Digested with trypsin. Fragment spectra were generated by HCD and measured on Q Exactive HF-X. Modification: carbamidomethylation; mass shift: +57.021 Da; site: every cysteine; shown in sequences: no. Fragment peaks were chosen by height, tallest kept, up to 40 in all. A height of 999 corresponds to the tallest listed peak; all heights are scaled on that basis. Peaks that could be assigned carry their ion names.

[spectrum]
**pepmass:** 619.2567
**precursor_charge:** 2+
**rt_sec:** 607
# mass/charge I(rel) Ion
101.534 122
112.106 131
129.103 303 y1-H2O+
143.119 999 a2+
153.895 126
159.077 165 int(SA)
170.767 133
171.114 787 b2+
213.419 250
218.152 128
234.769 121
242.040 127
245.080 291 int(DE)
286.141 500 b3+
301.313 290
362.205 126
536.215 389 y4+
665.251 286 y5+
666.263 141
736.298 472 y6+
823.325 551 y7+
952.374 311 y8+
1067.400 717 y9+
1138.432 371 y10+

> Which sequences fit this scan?
VADESAENCDK 99%

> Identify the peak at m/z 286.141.
The ion b3+ accounts for m/z 286.141: the first 3 residues (VAD), charge 1+.

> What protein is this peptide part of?
Albumin (ALB, P02768), residues 78 to 88.

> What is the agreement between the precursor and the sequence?
The mass error is +4.8 ppm, as the calculated m/z is 619.2537.

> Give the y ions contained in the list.
y4, y5, y6, y7, y8, y9 and y10.